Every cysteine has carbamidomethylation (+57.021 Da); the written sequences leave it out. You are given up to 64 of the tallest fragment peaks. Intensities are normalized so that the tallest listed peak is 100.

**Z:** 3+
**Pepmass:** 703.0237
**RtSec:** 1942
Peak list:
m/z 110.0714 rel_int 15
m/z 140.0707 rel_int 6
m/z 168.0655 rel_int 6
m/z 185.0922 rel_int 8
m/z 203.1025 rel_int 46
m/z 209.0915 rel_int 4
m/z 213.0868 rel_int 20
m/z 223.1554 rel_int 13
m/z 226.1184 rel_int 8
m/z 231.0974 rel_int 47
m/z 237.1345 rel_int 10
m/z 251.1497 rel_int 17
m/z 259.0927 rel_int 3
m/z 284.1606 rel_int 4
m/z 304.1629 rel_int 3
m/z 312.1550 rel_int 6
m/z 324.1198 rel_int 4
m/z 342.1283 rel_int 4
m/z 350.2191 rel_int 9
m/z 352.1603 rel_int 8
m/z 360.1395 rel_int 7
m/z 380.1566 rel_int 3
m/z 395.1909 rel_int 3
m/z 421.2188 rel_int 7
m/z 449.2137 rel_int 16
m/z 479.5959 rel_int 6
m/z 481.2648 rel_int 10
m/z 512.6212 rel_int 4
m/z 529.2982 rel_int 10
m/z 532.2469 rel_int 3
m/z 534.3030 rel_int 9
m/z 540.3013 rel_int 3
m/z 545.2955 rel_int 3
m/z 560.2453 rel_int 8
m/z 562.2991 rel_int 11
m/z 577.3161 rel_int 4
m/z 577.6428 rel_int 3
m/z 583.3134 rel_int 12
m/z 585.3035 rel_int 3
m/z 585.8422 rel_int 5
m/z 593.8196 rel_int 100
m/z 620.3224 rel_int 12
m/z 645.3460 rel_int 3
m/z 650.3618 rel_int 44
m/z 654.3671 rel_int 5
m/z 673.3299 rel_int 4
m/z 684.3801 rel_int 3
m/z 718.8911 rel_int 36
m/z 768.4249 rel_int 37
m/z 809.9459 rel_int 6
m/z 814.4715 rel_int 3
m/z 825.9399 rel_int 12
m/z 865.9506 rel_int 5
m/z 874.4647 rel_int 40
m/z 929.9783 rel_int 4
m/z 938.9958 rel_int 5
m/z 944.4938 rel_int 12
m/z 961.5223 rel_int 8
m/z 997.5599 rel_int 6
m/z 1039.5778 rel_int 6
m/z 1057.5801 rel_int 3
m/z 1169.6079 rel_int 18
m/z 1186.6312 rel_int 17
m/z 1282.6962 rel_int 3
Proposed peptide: TEEPDVHLPQPYAVARRE, probability 99%
Modified residues: none | Chemical formula: C92H143N27O30 | Theoretical neutral mass: 2106.0494 Da | Order taken from the database: T1-E2, P11-R16, R17-E18
Peaks accounted for: 110.0714 imm H | 203.1025 a2+ | 213.0868 b2-H2O+ | 223.1554 HL-CO internal | 226.1184 PQ internal | 231.0974 b2+ | 237.1345 VH internal | 251.1497 HL internal | 259.0927 EE internal | 304.1629 y2+ | 312.1550 PDV internal | 342.1283 b3-H2O+ | 350.2191 VHL internal | 352.1603 DVH internal | 360.1395 b3+ | 449.2137 PDVH internal | 481.2648 y8++ | 545.2955 y9++ | 562.2991 PDVHL internal | 583.3134 y15+++ | 585.3035 y10-NH3++ | 593.8196 y10++ | 650.3618 y11++ | 684.3801 y6-NH3+ | 718.8911 y12++ | 768.4249 y13++ | 825.9399 y14++ | 865.9506 y15-NH3++ | 874.4647 y15++ | 929.9783 y16-H2O++ | 944.4938 y8-NH3+ | 961.5223 y8+ | 1169.6079 y10-NH3+ | 1186.6312 y10+ | 1282.6962 y11-NH3+

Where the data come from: Experimental condition: run type: standard. Precursor fragmentation: HCD. Material: synthetic peptides.